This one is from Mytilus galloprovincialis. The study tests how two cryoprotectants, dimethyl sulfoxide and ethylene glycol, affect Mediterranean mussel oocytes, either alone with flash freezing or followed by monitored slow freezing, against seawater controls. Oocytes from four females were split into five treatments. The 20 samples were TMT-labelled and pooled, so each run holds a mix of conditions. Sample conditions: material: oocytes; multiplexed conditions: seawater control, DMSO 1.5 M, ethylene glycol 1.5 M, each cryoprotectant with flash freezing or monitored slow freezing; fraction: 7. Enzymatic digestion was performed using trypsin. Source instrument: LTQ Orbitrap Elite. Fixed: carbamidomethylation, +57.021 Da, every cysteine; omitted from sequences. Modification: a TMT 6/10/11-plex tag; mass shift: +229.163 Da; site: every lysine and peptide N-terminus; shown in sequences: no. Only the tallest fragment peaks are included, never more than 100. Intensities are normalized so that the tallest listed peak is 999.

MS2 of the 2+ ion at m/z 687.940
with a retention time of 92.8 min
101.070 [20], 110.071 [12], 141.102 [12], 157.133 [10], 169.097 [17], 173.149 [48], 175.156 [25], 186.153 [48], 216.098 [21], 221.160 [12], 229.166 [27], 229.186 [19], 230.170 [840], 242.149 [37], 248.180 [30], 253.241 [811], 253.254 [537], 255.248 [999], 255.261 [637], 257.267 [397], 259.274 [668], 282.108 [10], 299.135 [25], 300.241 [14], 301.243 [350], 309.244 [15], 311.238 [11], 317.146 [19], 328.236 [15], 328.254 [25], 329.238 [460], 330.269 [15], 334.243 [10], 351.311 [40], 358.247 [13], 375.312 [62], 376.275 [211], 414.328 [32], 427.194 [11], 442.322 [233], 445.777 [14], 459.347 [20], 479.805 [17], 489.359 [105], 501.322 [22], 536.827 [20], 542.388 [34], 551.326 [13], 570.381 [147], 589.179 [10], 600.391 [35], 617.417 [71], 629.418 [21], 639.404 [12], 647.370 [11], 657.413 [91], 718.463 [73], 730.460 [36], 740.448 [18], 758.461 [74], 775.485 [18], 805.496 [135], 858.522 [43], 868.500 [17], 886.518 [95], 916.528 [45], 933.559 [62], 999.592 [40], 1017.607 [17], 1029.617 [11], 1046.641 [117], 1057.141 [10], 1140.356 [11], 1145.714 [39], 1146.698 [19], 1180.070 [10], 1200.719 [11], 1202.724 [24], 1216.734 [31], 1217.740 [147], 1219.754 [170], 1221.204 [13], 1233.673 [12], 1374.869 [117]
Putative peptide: VIQSTQLK
Certainty: high, 99%
Mods: only the fixed ones
Matched intensity: 40%
Source protein: Large ribosomal subunit protein mL40 (MGAL_10B074235, A0A8B6F179)
Measured neutral mass: 1373.865 Da
Residues the ladder does not order: none
What each peak is: 230.170 is cleaved tag; 329.238 is b1; 301.243 is a1; 442.322 is b2; 376.275 is y1; 570.381 is b3; 805.496 is y5; 1046.641 is y7; 1374.869 is parent; 489.359 is y2; 886.518 is b6; 657.413 is b4; 758.461 is b5; 718.463 is y4; 617.417 is y3; 933.559 is y6; 916.528 is y6-NH3; 858.522 is a6; 600.391 is y3-NH3; 542.388 is a3; 414.328 is a2; 299.135 is QST-H2O internal; 629.418 is a4; 101.070 is imm(Q); 317.146 is QST internal; 740.448 is b5-H2O; 868.500 is b6-H2O; 639.404 is b4-H2O; 1029.617 is y7-NH3